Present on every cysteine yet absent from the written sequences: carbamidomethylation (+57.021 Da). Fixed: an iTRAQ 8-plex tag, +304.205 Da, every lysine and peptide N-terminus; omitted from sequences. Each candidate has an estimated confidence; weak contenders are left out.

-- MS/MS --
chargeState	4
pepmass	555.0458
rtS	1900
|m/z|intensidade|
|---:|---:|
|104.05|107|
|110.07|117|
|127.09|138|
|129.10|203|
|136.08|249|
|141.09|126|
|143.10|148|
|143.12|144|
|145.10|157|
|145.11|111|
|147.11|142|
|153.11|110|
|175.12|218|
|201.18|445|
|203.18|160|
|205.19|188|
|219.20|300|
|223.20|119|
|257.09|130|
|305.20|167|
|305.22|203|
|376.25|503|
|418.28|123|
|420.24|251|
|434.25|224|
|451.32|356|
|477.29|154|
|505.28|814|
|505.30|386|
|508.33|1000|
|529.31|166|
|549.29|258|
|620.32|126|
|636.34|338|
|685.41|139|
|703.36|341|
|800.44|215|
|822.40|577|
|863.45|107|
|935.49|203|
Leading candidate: DEATAAVIDLNDRPIGSR
Certainty: probable
PTMs: only the fixed ones
Formula: C86[13C]7H157N28[15N]O33
Mass error: -7.3 ppm
Bond coverage: 8 of 17
Source protein: RRM domain-containing protein (RBM12, A0ABI7ZVU7)
Protein positions: 924-941
Taxon: Felis catus
Neutral mass: 2216.154 Da
Identified fragments: 175.12 = y1, 420.24 = b1, 505.28 = y9-H2O++, 529.31 = y5, 549.29 = b2, 620.32 = b3, 685.41 = y6, 703.36 = b4-H2O, 800.44 = y7, 863.45 = b6

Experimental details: The sample derives from Felis catus. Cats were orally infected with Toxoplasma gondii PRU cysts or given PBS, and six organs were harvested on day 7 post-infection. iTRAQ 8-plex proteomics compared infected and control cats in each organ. The sample: time: 7 days post-infection. The protease used was trypsin. Mass spectrometer: TripleTOF 5600.